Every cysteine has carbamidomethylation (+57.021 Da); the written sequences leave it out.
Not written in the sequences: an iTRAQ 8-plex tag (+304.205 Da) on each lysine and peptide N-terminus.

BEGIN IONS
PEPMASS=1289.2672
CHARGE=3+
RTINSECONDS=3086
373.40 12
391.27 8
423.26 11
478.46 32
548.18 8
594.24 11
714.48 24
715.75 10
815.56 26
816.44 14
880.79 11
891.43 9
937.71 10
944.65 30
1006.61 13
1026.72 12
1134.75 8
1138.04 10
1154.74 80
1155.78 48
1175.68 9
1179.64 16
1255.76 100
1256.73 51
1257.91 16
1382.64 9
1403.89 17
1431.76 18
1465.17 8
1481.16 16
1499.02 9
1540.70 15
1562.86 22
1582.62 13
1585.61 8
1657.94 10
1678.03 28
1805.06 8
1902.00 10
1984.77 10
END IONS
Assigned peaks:
y6	714.48
y7	815.56
y8	944.65
y10	1154.74
y11	1255.76
b6	1026.72
b10	1562.86
b9-NH3	1431.76
b11-H2O	1657.94
b13-NH3	1902.00
y7 iso1	816.44
y10 iso1	1155.78
y11 iso1	1256.73
Likeliest peptide: LTYSQEM(ox)CDNIQDM(ox)LGDLFTPIETPEAQNR, 0.60
Neutral mass: 3864.780 Da

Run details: Species sampled: Rattus rattus. Recorded for this sample: material: INS-1E insulinoma cells; strain: INS-1E. Peptides were produced with trypsin as the protease. Run on LTQ Orbitrap Velos, fragmented with CID. Fragment m/z values are accurate only to about 0.5.